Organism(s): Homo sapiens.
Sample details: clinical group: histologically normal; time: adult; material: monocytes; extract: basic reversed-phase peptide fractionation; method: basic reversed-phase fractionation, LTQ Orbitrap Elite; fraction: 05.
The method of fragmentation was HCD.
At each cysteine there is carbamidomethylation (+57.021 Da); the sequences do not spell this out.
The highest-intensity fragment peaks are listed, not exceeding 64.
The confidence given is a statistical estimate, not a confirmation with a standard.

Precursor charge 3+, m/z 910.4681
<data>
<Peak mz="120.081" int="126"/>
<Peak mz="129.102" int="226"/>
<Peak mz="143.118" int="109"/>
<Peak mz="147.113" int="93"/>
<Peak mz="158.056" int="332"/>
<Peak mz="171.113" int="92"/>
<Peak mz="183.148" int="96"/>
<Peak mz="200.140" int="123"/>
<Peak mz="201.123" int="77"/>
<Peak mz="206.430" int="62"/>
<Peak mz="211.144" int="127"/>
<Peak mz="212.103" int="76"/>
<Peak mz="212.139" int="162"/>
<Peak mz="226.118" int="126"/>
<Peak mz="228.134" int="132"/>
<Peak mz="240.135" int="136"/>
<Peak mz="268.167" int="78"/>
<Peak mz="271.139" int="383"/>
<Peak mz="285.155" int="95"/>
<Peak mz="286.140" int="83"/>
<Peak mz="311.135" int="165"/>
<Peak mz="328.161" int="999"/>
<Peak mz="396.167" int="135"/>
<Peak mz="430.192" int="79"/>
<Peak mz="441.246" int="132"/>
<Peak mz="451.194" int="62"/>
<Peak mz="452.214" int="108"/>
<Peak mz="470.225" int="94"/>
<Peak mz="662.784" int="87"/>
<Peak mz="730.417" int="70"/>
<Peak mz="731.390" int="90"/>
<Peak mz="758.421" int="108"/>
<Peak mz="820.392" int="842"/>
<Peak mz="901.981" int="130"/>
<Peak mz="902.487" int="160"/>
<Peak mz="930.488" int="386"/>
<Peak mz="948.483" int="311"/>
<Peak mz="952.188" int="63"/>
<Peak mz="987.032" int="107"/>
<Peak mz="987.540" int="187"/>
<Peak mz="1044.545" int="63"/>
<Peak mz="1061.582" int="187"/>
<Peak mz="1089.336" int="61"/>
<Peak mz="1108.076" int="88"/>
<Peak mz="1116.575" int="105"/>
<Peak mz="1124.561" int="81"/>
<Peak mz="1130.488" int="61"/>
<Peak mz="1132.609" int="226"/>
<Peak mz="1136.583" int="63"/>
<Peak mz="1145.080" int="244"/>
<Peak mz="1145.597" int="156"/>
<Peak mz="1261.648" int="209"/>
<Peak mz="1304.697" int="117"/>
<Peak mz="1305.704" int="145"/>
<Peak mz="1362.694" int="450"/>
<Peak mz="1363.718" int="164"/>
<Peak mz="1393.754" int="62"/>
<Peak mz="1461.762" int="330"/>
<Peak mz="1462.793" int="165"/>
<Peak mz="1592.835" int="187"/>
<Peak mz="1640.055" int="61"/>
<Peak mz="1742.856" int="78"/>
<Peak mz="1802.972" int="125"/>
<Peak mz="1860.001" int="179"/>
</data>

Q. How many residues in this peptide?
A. Number of residues: 27.

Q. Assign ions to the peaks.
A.
y(8): 820.392
y(9) +K: 948.483
y(10) +L: 1061.582
y(11) +A: 1132.609
y(12) +E: 1261.648
y(13) +T: 1362.694
y(14) +V: 1461.762
y(14)^2: 731.390
y(15) +M: 1592.835
y(17) +PL: 1802.972
y(17)^2: 901.981
y(18) +G: 1860.001
y(18)^2: 930.488
y(19)^2 +L: 987.032
y(20)^2 +D: 1044.545
y(22)^2 +GS: 1116.575
y(23)^2 +G: 1145.080
b(1) +(+43.01)-N: 158.056
b(2) +I: 271.139
b(3) +G: 328.161
b(4) +I: 441.246
y(22)-NH3^2: 1108.076
y(23)-NH3^2: 1136.583
b(3)-NH3: 311.135
int IG-CO: 143.118
int IG: 171.113
int PL-CO: 183.148
int VT: 201.123
int PL: 211.144
int GGP: 212.103
int GIG: 228.134
int LGP: 268.167
int GIGG: 285.155
int DLG: 286.140
y(17)^2+i: 902.487
y(19)^2+i: 987.540

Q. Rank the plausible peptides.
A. (+43.01)-NIGIGGSDLGPLMVTEALKPYSSGGPR
Conf.: confident, 99%

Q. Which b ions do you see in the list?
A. b1, b2, b3 and b4.